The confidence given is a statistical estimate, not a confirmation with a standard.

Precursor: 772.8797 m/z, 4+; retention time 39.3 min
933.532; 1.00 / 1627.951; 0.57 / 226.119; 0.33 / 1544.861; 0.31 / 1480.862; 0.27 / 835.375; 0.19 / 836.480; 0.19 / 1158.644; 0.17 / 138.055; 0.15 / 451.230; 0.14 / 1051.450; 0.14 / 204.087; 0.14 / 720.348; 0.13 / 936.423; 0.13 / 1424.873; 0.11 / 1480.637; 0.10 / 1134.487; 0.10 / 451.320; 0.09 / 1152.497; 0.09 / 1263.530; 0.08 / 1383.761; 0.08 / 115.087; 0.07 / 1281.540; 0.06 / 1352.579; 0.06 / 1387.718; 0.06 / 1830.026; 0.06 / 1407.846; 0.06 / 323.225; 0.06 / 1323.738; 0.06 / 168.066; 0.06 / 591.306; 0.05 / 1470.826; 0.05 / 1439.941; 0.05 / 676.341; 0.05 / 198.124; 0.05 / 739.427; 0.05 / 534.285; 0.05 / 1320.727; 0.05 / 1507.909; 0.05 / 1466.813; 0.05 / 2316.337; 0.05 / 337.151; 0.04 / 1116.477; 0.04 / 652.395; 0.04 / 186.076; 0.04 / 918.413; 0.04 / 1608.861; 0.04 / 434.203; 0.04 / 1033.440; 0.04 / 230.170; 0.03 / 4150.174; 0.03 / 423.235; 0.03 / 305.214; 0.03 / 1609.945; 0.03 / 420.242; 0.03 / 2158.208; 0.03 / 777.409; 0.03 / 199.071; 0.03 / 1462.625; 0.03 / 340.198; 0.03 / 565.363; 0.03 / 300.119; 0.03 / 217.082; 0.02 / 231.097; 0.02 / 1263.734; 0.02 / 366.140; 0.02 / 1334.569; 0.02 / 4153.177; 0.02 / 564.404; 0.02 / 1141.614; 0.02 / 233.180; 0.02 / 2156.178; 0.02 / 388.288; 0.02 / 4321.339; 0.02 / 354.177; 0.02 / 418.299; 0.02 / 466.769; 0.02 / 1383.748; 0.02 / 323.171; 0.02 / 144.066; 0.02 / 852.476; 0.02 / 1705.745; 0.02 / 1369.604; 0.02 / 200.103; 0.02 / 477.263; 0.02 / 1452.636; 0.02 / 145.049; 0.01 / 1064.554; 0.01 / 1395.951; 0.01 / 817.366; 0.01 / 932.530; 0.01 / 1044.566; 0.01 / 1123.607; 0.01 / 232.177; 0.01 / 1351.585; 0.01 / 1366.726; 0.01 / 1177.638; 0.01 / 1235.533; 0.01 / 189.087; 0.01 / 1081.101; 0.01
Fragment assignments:
  451.320 y1 +K[TMTpro]
  565.363 y2 +N
  652.395 y3 +S
  739.427 y4 +S
  836.480 y5 +P
  933.532 y6 +P
  1158.644 y8 +PQ
  1383.761 y10 +PQ
  1608.861 y12 +PQ
  420.242 b1 +[TMTpro]-D
  477.263 b2 +G
  534.285 b3 +G
  591.306 b4 +G
  720.348 b5 +E
  835.375 b6 +N[Deamidated]
  936.423 b7 +T
  1051.450 b8 +D
  1152.497 b9 +T
  1281.540 b10 +E
  1352.579 b11 +A
  1480.637 b12 +Q
  1705.745 b14 +PQ
  1044.566 y7-NH3
  1141.614 y8-NH3
  1366.726 y10-NH3
  817.366 b6-H2O
  918.413 b7-H2O
  1033.440 b8-H2O
  1134.487 b9-H2O
  1263.530 b10-H2O
  1334.569 b11-H2O
  1462.625 b12-H2O
  1452.636 a12
  189.087 internal-N[Deamidated]T-CO
  198.124 internal-QP-CO
  199.071 internal-N[Deamidated]T-H2O
  200.103 internal-AQ
  217.082 internal-N[Deamidated]T
  226.119 internal-QP
  231.097 internal-TE
  323.171 internal-PQP
  354.177 internal-QPQ
  451.230 internal-QPQP
  676.341 internal-PQPQPQ
  305.214 whole tag
Interpretation: [TMTpro]-DGGGEN[Deamidated]TDTEAQPQPQPQPPSSNK[TMTpro] (confidence 0.99)
Modifications: a TMTpro tag on the N-terminus, deamidation on N6 and a TMTpro tag on K24; Elemental formula: C116[13C]14H204N32[15N]4O50; Calculated monoisotopic mass: 3087.4878 Da; Backbone bonds with an ion: 20 of 23; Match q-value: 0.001; Neutral mass: 3087.490 Da; Order not fixed by the main ion series: P13-Q14, P15-Q16, P17-Q18

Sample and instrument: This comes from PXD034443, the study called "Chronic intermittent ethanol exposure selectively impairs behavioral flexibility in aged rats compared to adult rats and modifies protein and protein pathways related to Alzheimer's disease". Sampled organism(s): Rattus norvegicus. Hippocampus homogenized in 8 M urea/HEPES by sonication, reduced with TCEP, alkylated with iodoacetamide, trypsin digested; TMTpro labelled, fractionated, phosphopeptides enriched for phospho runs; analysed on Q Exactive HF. Peptides were produced with trypsin as the protease. Acquisition instrument: Q Exactive HF.